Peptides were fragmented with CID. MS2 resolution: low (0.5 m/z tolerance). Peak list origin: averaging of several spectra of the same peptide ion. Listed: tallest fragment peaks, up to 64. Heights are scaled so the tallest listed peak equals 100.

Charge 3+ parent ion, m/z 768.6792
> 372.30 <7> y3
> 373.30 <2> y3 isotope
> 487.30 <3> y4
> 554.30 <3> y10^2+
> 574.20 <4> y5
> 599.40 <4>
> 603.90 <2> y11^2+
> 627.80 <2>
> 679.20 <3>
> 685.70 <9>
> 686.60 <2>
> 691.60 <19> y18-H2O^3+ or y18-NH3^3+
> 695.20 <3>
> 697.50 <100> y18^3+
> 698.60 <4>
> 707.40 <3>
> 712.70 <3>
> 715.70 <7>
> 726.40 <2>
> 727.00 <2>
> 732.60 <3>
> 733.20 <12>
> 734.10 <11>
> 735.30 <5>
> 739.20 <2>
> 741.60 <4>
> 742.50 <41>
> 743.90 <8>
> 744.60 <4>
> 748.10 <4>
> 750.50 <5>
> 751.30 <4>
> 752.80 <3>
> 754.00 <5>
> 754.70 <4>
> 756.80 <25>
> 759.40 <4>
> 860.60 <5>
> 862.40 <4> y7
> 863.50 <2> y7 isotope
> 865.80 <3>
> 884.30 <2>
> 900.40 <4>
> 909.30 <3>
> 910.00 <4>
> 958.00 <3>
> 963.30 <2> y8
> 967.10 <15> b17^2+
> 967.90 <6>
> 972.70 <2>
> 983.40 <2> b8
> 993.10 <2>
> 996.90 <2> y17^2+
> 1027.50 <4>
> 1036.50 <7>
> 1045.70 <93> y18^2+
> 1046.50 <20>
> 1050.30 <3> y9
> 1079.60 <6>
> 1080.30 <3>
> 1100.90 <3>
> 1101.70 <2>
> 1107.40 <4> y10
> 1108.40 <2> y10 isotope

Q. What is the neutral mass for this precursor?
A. Neutral mass: 2303.016 Da; formula: (m/z − 1.00728) × 3.

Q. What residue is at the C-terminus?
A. Lysine, symbol K.

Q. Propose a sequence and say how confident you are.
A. ITPC[Carbamidomethyl]RPEEDVGSTQC[Carbamidomethyl]SDPQK, probability 0.99

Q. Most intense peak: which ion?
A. You are looking at y18^3+ at m/z 697.50, which corresponds to the last 18 residues (PCRPEEDVGSTQCSDPQK), charge 3+.

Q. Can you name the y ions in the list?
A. y3, y4, y5, y7, y8, y9, y10, y11, y17 and y18.

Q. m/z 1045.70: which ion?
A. Peak m/z 1045.70 -> y18^2+: the last 18 residues (PCRPEEDVGSTQCSDPQK), charge 2+.

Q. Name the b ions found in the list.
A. b8 and b17.